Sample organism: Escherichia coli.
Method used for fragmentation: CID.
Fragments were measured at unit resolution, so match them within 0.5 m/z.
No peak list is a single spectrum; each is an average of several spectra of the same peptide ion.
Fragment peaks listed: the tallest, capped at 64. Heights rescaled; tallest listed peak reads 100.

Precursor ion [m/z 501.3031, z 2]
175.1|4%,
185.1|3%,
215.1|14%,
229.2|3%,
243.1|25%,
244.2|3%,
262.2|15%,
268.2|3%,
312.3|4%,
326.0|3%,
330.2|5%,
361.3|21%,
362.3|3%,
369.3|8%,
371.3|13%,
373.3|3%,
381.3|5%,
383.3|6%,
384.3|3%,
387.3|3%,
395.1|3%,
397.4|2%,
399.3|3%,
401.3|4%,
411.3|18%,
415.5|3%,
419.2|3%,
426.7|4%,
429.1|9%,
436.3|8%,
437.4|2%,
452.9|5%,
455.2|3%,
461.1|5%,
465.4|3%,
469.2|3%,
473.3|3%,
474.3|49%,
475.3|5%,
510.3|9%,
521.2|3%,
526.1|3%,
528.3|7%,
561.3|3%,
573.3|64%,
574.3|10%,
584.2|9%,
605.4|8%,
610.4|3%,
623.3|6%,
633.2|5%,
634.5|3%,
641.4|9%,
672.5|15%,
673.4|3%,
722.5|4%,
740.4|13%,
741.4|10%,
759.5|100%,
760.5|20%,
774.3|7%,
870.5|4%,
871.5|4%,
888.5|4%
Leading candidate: LESVVIVSR, 0.99
Molecular formula: C44H80N12O14
Intensity explained: 75%
Protein: Phytase AppA (appA, P07102)
Location: 30-38
Protein's organism: Escherichia coli
Stretches of unproven order: none
Matched peaks: y1 at 175.1, a2 at 215.1, b2 at 243.1, y2 at 262.2, b3-18 at 312.3, b3 at 330.2, y3 at 361.3, y3 M+1 at 362.3, y7-18^2+ at 371.3, b4-18 at 411.3, b4 at 429.1, y4 at 474.3, y4 M+1 at 475.3, b5-18 at 510.3, b5 at 528.3, y5 at 573.3, y5 M+1 at 574.3, b6-18 at 623.3, b6 at 641.4, y6 at 672.5, y6 M+1 at 673.4, b7-18 at 722.5, b7 at 740.4, y7 at 759.5, y7 M+1 at 760.5, y8-18 at 870.5, y8 at 888.5